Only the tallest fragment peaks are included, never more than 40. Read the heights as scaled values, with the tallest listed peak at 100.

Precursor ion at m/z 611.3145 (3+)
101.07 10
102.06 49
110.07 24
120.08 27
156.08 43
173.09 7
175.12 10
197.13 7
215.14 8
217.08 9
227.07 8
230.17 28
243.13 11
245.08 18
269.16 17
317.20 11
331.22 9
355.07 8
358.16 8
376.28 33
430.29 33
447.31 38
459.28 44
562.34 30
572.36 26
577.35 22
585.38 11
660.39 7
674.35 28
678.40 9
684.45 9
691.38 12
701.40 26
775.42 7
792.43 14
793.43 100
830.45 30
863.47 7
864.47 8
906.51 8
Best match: (tmt)-SLFTDLEAENDVLH, almost certain, 99%
Mods: a TMT 6/10/11-plex tag on the N-terminus
Formula: C78[13C]4H127N18[15N]O28
Precursor mass error: +0.8 ppm
Bonds covered: 8 of 13
From protein: Alpha-2-macroglobulin (A2M, P01023)
Organism: Homo sapiens
Termini: one end was not made by the enzyme
Identified fragments: {"156.08": "y1", "269.16": "y2", "317.20": "b1", "430.29": "b2", "577.35": "b3", "678.40": "b4", "793.43": "b5", "906.51": "b6", "660.39": "b4-H2O", "775.42": "b5-H2O", "358.16": "internal DLE", "102.06": "imm E", "110.07": "imm H", "120.08": "imm F", "230.17": "intact tag"}

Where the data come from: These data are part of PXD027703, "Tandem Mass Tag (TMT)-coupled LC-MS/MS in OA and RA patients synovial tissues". The biological source of the sample is Homo sapiens. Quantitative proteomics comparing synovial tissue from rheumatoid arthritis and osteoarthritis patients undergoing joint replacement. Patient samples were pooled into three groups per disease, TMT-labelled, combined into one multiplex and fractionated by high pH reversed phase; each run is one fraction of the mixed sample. Experimental condition: run type: fraction series; material: synovial tissue; mixed groups: rheumatoid arthritis pools and osteoarthritis pools; extract: high pH reversed-phase peptide fraction. The sample was digested using trypsin. The instrument was Q Exactive, and the fragmentation method was HCD.